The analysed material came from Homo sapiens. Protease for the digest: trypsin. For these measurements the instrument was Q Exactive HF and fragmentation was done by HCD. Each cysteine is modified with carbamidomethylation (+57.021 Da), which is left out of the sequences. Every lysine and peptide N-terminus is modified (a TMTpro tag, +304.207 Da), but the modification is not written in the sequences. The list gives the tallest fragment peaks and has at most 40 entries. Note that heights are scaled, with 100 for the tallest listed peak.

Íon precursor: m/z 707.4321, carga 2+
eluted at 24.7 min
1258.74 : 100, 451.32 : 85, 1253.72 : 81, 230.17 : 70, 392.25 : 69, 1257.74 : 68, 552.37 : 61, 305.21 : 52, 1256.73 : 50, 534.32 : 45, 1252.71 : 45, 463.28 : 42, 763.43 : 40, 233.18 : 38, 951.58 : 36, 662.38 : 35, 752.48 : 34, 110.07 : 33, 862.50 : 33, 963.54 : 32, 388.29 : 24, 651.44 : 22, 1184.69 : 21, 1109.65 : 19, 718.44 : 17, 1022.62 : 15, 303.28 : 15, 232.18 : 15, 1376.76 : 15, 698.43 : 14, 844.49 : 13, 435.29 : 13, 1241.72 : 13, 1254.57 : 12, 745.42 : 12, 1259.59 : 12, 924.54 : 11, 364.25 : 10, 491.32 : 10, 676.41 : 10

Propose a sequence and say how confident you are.
1. SAAQTSLK - confident

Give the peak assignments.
{"305.21": "intact tag", "364.25": "a1", "392.25": "b1", "435.29": "a2", "451.32": "y1", "463.28": "b2", "534.32": "b3", "651.44": "y3", "662.38": "b4", "698.43": "precursor-H2O 2+", "745.42": "b5-H2O", "752.48": "y4", "763.43": "b5", "951.58": "y6", "963.54": "b7", "1022.62": "y7"}